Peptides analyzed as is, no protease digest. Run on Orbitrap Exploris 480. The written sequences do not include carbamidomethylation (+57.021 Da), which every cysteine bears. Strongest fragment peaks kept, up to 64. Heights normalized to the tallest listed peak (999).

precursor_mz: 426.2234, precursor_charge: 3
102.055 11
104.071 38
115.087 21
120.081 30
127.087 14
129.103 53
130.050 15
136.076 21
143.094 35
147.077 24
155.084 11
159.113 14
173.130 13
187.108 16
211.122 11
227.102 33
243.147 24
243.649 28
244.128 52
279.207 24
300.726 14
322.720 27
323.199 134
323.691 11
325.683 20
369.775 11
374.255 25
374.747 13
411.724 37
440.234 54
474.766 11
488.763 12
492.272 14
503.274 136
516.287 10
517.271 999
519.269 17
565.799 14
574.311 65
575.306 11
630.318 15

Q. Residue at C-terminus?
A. Q, glutamine.

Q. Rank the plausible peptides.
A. ARAYGFRGPGPQ (firm)

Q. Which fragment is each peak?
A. 147.08 is y1; 244.13 is y2; 519.27 is b5; 411.72 is b7²⁺; 440.23 is b8²⁺; 488.76 is b9²⁺; 517.27 is b10²⁺; 565.80 is b11²⁺; 130.05 is y1-NH3; 227.10 is y2-NH3; 211.12 is b2-NH3; 127.09 is internal GP-CO; 155.08 is internal GP; 120.08 is immonium F; 136.08 is immonium Y

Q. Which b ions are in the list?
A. b5, b7, b8, b9, b10 and b11.